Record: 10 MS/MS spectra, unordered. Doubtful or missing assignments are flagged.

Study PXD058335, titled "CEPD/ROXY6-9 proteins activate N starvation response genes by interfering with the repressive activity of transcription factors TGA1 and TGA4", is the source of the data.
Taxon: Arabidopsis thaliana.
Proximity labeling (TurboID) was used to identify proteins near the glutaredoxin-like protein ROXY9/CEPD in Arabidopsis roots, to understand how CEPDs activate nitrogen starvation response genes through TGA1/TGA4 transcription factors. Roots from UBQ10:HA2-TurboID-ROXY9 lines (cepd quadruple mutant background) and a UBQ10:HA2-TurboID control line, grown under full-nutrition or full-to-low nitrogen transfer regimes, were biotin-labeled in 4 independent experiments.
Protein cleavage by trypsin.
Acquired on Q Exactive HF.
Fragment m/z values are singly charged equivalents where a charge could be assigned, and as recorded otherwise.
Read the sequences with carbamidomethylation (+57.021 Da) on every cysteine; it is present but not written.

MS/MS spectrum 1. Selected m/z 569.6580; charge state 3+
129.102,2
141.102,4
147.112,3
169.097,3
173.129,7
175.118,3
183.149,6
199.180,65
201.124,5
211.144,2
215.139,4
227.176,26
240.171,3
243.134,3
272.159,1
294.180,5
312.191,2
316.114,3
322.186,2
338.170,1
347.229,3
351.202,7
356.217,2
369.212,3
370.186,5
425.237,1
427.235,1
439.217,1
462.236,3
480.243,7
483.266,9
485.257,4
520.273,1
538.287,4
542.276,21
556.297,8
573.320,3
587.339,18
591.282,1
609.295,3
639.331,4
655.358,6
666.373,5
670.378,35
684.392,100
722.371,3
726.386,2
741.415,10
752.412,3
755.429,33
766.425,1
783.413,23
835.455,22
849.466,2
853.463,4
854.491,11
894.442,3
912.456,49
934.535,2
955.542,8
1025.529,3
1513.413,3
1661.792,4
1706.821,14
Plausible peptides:
1) IIEEGPITVAPPE[Methyl]TVK | good
Mods: methylation on E13; Error: +1.2 ppm; Stretches of unproven order: P12-E13, T14-V15
Identified fragments: 147.112 (y1); 347.229 (y3); 587.339 (y5); 684.392 (y6); 755.429 (y7); 854.491 (y8); 955.542 (y9); 227.176 (b2); 356.217 (b3); 485.257 (b4); 542.276 (b5); 639.331 (b6); 752.412 (b7); 853.463 (b8); 129.102 (y1-H2O); 666.373 (y6-H2O); 369.212 (y7-H2O^2); 835.455 (b8-H2O); 934.535 (b9-H2O); 199.180 (a2); 141.102 (internal-AP-CO); 169.097 (internal-AP); 173.129 (internal-TV-CO); 183.149 (internal-PI-CO); 201.124 (internal-TV); 211.144 (internal-PI); 215.139 (internal-IT); 243.134 (internal-IE); 272.159 (internal-TVA); 294.180 (internal-PIT-H2O); 312.191 (internal-PIT); 316.114 (internal-EEG); 338.170 (internal-PPE[Methyl]); 439.217 (internal-PPE[Methyl]T); 538.287 (internal-PPE[Methyl]TV)

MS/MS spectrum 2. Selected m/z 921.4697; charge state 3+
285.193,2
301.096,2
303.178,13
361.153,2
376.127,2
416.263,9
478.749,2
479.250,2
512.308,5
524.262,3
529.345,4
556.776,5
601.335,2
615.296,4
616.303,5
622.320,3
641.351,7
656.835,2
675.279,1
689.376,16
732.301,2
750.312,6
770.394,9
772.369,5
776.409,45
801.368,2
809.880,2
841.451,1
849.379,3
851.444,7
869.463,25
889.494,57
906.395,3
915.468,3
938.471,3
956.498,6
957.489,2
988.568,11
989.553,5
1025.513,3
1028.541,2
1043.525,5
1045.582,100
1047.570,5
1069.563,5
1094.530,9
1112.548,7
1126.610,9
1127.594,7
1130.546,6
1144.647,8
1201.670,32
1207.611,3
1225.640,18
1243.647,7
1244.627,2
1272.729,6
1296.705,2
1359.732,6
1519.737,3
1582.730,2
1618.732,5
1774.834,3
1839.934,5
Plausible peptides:
1) [Formyl]-ILKEEEVSSSLCSAGVGVISCIIQR | good
Mods: formylation on the N-terminus; Error: -4.2 ppm; Stretches of unproven order: I1-E4, Q24-R25
Identified fragments: 303.178 (y2); 416.263 (y3); 529.345 (y4); 689.376 (y5); 776.409 (y6); 889.494 (y7); 988.568 (y8); 1045.582 (y9); 1144.647 (y10); 1201.670 (y11); 601.335 (y11^2); 1272.729 (y12); 1359.732 (y13); 512.308 (b4); 641.351 (b5); 770.394 (b6); 869.463 (b7); 956.498 (b8); 478.749 (b8^2); 1043.525 (b9); 1130.546 (b10); 1243.647 (b11); 622.320 (b11^2); 1618.732 (b15); 809.880 (b15^2); 1774.834 (b17); 1028.541 (y9-NH3); 851.444 (b7-H2O); 938.471 (b8-H2O); 1025.513 (b9-H2O); 1112.548 (b10-H2O); 556.776 (b10-H2O^2); 1225.640 (b11-H2O); 772.369 (b14-H2O^2); 801.368 (b15-NH3^2); 915.468 (parent-H2O^3); 361.153 (internal-SLC); 376.127 (internal-CSAG); 479.250 (b8^2 isotope)

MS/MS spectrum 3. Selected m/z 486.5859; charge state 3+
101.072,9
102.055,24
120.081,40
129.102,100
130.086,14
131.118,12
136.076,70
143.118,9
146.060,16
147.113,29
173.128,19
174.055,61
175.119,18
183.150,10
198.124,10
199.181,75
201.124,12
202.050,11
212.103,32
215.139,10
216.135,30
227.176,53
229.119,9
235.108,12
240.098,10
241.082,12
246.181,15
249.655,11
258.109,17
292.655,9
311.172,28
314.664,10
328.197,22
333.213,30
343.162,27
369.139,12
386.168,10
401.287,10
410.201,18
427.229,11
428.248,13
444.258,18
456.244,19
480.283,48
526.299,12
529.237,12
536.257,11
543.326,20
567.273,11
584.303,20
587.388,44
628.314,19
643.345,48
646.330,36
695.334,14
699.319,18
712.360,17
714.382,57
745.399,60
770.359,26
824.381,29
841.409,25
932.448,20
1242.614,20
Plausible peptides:
1) SKPNVW[Dioxidation]AYFSVK | good
Mods: dioxidation on W6; Error: +0.6 ppm; Stretches of unproven order: S1-K2, P3-N4
Identified fragments: 147.113 (y1); 246.181 (y2); 333.213 (y3); 480.283 (y4); 643.345 (y5); 714.382 (y6); 932.448 (y7); 1242.614 (y10); 216.135 (b2); 427.229 (b4); 526.299 (b5); 129.102 (y1-H2O); 130.086 (y1-NH3); 198.124 (b2-H2O); 410.201 (b4-NH3); 311.172 (internal-PNV); 529.237 (internal-PNVW[Dioxidation]); 120.081 (Imm-F); 136.076 (Imm-Y)

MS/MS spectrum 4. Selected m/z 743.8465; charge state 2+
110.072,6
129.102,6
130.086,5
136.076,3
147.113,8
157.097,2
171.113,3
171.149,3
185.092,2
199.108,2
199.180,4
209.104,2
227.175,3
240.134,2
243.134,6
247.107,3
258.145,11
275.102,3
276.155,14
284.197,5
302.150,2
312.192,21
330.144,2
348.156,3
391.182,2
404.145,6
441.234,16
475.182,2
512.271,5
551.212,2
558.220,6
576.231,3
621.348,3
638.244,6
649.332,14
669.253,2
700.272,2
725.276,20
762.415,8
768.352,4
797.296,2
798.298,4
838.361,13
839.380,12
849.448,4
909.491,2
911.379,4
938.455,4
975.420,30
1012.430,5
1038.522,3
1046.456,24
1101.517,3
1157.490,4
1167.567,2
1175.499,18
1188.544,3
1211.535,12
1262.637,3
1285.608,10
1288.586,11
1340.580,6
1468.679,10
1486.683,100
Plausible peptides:
1) [Formyl]-GILEAHLSSCDEK | good
Mods: formylation on the N-terminus; Error: +1.0 ppm; Stretches of unproven order: G1-I2
Identified fragments: 147.113 (y1); 276.155 (y2); 391.182 (y3); 551.212 (y4); 638.244 (y5); 725.276 (y6); 838.361 (y7); 975.420 (y8); 1046.456 (y9); 1175.499 (y10); 1288.586 (y11); 199.108 (b2); 312.192 (b3); 441.234 (b4); 512.271 (b5); 649.332 (b6); 762.415 (b7); 849.448 (b8); 1211.535 (b11); 1340.580 (b12); 129.102 (y1-H2O); 130.086 (y1-NH3); 258.145 (y2-H2O); 1157.490 (y10-H2O); 171.113 (a2); 284.197 (a3); 1486.683 (parent); 199.180 (internal-IL-CO); 209.104 (internal-AH); 227.175 (internal-IL); 243.134 (internal-LE); 110.072 (Imm-H)

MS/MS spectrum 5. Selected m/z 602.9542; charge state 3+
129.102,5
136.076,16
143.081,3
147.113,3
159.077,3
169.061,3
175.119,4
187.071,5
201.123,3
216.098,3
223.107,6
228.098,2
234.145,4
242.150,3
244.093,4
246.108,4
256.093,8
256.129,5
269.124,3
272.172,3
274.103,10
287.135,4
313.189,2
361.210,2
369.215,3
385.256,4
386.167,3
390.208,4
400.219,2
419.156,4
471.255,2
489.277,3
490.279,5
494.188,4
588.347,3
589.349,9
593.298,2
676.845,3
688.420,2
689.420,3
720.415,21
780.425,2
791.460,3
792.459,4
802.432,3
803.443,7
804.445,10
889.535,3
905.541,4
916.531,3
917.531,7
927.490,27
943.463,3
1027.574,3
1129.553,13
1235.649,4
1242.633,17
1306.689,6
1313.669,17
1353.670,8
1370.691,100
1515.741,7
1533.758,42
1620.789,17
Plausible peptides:
1) [Formyl]-SASYGALSDHQFSRPR | fair
2) S[Formyl]ASYGALSDHQFSRPR | speculative
The doubt is over which residue is modified.
Identified fragments for the first candidate: 175.119 (y1); 272.172 (y2); 927.490 (y7); 1129.553 (y9); 1242.633 (y10); 1313.669 (y11); 1370.691 (y12); 1533.758 (y13); 1620.789 (y14); 187.071 (b2); 274.103 (b3); 494.188 (b5); 1353.670 (y12-NH3); 676.845 (y12-H2O^2); 1515.741 (y13-H2O); 169.061 (b2-H2O); 256.093 (b3-H2O); 419.156 (b4-H2O); 159.077 (a2); 246.108 (a3); 201.123 (internal-LS); 242.150 (internal-GAL); 136.076 (Imm-Y)

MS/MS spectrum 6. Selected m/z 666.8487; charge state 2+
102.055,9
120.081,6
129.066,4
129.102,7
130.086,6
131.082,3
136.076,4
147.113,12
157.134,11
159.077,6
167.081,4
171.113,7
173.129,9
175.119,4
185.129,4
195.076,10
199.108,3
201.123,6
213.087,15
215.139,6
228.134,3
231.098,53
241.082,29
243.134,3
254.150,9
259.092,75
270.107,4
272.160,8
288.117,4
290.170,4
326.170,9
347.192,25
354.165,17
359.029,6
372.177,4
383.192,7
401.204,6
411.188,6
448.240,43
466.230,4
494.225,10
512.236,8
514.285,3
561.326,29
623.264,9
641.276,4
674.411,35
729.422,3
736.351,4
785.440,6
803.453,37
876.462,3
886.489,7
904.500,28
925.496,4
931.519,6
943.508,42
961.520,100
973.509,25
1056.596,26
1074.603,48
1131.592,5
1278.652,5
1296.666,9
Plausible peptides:
1) EELGTELLTGE[Methyl]K | good
Mods: methylation on E11; Error: +0.6 ppm; Stretches of unproven order: none
Identified fragments: 147.113 (y1); 290.170 (y2); 347.192 (y3); 448.240 (y4); 561.326 (y5); 674.411 (y6); 803.453 (y7); 904.500 (y8); 961.520 (y9); 1074.603 (y10); 259.092 (b2); 372.177 (b3); 129.102 (y1-H2O); 130.086 (y1-NH3); 272.160 (y2-H2O); 785.440 (y7-H2O); 886.489 (y8-H2O); 943.508 (y9-H2O); 1056.596 (y10-H2O); 241.082 (b2-H2O); 354.165 (b3-H2O); 411.188 (b4-H2O); 512.236 (b5-H2O); 641.276 (b6-H2O); 102.055 (a1); 231.098 (a2); 131.082 (internal-GT-CO); 159.077 (internal-GT); 171.113 (internal-LG); 215.139 (internal-LT); 243.134 (internal-EL); 270.107 (internal-GTE-H2O); 288.117 (internal-GTE); 401.204 (internal-ELGT)

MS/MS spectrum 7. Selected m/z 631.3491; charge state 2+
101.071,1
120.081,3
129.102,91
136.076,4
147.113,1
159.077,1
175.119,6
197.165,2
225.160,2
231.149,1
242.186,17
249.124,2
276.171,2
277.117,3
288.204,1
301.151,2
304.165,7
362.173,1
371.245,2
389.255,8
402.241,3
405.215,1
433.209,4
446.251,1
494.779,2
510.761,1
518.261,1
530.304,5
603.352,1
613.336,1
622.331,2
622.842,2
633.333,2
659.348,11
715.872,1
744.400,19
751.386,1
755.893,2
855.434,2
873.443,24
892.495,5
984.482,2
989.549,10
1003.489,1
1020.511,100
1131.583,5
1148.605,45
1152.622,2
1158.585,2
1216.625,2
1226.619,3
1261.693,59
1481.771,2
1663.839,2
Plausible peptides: no confident match

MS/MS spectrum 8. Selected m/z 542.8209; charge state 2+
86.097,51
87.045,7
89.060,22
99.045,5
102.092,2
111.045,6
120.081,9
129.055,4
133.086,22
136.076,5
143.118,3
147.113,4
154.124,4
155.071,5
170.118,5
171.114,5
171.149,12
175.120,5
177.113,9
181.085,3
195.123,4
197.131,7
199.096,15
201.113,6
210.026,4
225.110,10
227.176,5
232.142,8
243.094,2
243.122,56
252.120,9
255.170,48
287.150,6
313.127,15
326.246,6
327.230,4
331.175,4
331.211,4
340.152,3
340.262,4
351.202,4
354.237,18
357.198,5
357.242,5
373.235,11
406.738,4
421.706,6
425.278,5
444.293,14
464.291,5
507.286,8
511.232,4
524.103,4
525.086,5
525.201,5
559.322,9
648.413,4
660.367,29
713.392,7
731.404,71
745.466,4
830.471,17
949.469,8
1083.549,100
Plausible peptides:
1) [Formyl]-ILVATDLVGR | good
Mods: formylation on the N-terminus; Error: -1.4 ppm; Stretches of unproven order: I1-L2
Identified fragments: 175.120 (y1); 232.142 (y2); 331.211 (y3); 444.293 (y4); 559.322 (y5); 660.367 (y6); 731.404 (y7); 830.471 (y8); 255.170 (b2); 354.237 (b3); 425.278 (b4); 713.392 (y7-H2O); 357.198 (y7-H2O^2); 406.738 (y8-H2O^2); 227.176 (a2); 326.246 (a3); 143.118 (internal-VA-CO); 171.114 (internal-VA); 86.097 (Imm-L/I)

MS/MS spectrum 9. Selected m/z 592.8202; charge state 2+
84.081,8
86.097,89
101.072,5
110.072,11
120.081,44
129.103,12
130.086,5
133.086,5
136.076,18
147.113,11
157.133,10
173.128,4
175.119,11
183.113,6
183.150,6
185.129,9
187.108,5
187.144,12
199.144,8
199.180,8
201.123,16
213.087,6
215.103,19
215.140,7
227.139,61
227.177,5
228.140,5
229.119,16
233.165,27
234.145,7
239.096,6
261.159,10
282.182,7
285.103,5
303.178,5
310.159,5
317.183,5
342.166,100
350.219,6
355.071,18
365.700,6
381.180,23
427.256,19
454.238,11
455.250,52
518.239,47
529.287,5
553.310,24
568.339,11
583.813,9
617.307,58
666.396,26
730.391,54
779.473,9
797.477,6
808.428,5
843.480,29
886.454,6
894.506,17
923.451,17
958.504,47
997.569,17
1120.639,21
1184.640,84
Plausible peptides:
1) [Formyl]-VVDLIVHM[Oxidation]SK | good
Mods: formylation on the N-terminus and oxidation on M8; Error: -1.1 ppm; Stretches of unproven order: none
Identified fragments: 147.113 (y1); 234.145 (y2); 381.180 (y3); 518.239 (y4); 617.307 (y5); 730.391 (y6); 365.700 (y6^2); 843.480 (y7); 958.504 (y8); 529.287 (y9^2); 227.139 (b2); 342.166 (b3); 455.250 (b4); 568.339 (b5); 129.103 (y1-H2O); 130.086 (y1-NH3); 317.183 (y3-CH4SO); 454.238 (y4-CH4SO); 553.310 (y5-CH4SO); 666.396 (y6-CH4SO); 779.473 (y7-CH4SO); 894.506 (y8-CH4SO); 199.144 (a2); 427.256 (a4); 583.813 (parent-H2O^2); 1184.640 (parent); 187.108 (internal-VD-CO); 199.180 (internal-LI-CO); 201.123 (internal-DL-CO); 215.103 (internal-VD); 227.177 (internal-LI); 229.119 (internal-DL); 285.103 (internal-HM[Oxidation]); 350.219 (internal-IVH); 84.081 (Imm-K-NH3); 86.097 (Imm-L/I); 110.072 (Imm-H)

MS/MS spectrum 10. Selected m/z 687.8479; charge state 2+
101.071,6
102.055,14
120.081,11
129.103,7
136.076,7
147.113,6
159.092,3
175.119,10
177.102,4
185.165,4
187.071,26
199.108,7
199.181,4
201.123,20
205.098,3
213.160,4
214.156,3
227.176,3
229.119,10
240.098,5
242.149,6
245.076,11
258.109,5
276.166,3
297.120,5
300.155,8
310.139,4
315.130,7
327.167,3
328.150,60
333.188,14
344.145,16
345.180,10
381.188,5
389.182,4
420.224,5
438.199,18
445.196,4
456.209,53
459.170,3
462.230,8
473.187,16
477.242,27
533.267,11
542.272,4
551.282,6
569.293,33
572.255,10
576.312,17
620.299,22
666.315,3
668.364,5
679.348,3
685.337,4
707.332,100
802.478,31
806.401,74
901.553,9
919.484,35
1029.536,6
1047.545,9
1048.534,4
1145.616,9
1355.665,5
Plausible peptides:
1) [Formyl]-LGEQLVSSAEGTR | good
Mods: formylation on the N-terminus; Error: +1.9 ppm; Stretches of unproven order: L1-G2
Identified fragments: 175.119 (y1); 276.166 (y2); 333.188 (y3); 462.230 (y4); 533.267 (y5); 620.299 (y6); 707.332 (y7); 806.401 (y8); 919.484 (y9); 1047.545 (y10); 199.108 (b2); 328.150 (b3); 456.209 (b4); 569.293 (b5); 668.364 (b6); 1029.536 (y10-H2O); 310.139 (b3-H2O); 438.199 (b4-H2O); 551.282 (b5-H2O); 300.155 (a3); 185.165 (internal-LV-CO); 187.071 (internal-GE); 213.160 (internal-LV); 214.156 (internal-QL-CO); 240.098 (internal-EQ-H2O); 242.149 (internal-QL); 258.109 (internal-EQ); 297.120 (internal-GEQ-H2O); 315.130 (internal-GEQ); 345.180 (internal-VSSA); 101.071 (Imm-Q); 102.055 (Imm-E)